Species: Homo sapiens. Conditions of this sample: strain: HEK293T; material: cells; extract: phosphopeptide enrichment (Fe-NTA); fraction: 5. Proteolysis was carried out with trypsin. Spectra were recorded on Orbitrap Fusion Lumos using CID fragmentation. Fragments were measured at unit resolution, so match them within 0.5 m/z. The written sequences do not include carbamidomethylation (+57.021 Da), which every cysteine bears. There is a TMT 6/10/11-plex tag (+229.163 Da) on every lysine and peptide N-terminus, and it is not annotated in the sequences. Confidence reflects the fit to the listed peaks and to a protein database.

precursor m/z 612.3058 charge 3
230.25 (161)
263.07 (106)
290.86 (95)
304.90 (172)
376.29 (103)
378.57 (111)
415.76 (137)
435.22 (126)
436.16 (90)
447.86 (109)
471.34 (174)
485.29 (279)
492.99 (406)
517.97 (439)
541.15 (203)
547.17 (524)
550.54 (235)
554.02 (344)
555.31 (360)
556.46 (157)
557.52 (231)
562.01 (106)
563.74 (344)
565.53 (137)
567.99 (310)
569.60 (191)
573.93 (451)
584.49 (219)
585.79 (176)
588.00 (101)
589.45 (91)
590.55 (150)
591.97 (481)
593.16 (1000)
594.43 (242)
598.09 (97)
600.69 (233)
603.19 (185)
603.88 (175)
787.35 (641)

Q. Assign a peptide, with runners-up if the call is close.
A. IAGHFNDES(ph)PLGLR (99%)

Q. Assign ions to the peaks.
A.
- b4++, 304.90
- b6++ or y8-H3PO4++, 435.22
- b3, 471.34
- b7++, 492.99
- y9++, 541.15
- y5, 555.31
- y5 iso1, 556.46
- b8++, 557.52
- y10-H3PO4++, 565.53
- b9-H3PO4++, 591.97

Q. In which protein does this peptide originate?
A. Rho guanine nucleotide exchange factor 2 (ARHGEF2, Q92974), residues 155 to 168.